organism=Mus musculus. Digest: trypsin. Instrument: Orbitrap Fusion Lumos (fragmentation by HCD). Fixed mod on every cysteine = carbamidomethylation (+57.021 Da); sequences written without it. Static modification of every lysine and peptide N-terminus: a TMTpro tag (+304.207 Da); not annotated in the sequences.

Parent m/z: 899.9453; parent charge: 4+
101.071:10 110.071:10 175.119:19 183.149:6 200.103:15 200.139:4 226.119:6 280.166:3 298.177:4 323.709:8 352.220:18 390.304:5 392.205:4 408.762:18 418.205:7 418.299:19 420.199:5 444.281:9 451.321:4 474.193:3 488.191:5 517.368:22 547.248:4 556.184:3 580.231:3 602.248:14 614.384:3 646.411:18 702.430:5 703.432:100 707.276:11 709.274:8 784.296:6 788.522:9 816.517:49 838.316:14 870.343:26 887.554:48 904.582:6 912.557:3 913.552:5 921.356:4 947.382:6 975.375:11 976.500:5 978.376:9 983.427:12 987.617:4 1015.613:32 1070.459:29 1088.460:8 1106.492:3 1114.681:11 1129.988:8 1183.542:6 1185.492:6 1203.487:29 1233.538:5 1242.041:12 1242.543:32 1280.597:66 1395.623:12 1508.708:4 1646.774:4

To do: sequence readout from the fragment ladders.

The 4+ precursor ion, m/z 899.9453, has neutral mass 3595.752 Da.

The y series goes from the C-terminus, and its starting value is water plus a proton (19.018):
y1 175.119: +156.101 = R
y3 418.205: +243.086 = tentatively D + Q, or E + N, or G + W, order unknown
y4 547.248: +129.043 = E
y5 707.276: +160.028 = C(+57.02)
y6 870.343: +163.067 = Y
y7 983.427: +113.084 = L/I
y8 1070.459: +87.032 = S
y9 1183.542: +113.083 = L/I
y10 1280.597: +97.055 = P
y11 1395.623: +115.026 = D
y12 1508.708: +113.085 = L/I
Remainder from the last y ion to MH+: 2088.05 = an open gap

b-ion ladder, read starting at the N-terminus, from a single proton (1.007):
b1 418.299: +417.292 = L/I with the terminal +304.21
b2 517.368: +99.069 = V
b3 646.411: +129.043 = E
b4 703.432: +57.021 = G
b5 816.517: +113.085 = L/I
b6 887.554: +71.037 = A
b7 1015.613: +128.059 = Q
b8 1114.681: +99.068 = V

From b 1114.681, y 1508.708 and the neutral mass: 974.38 = an open gap

Together the steps give LVEGLAQV<974.38>LDPLSLYCE<243.086>R, with each open stretch written as its mass. L is written for L/I.

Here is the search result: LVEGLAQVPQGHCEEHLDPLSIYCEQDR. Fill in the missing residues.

974.38: PQGHC[+57.0215]EEH, 974.366 by calculation
243.086: QD, 243.086 by calculation
Whole peptide: calculated 3595.736 Da, measured 3595.752.

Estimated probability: 99%
Peak assignments: 101.071 = Q immonium, 110.071 = H immonium, 175.119 = y1, 200.103 = internal AQ, 226.119 = internal PQ, 280.166 = internal PLS-H2O, 298.177 = internal PLS, 390.304 = a1, 418.205 = y3, 418.299 = b1, 420.199 = internal PQGH, 517.368 = b2, 547.248 = y4, 556.184 = internal HCEE, 580.231 = internal PQGHC, 646.411 = b3, 703.432 = b4, 707.276 = y5, 709.274 = internal PQGHCE, 788.522 = a5, 816.517 = b5, 870.343 = y6, 887.554 = b6, 976.500 = b15++, 983.427 = y7, 987.617 = a7, 1015.613 = b7, 1070.459 = y8, 1114.681 = b8, 1183.542 = y9, 1233.538 = y20-NH3++, 1242.041 = y20++, 1242.543 = y20++ M+1, 1280.597 = y10, 1395.623 = y11, 1508.708 = y12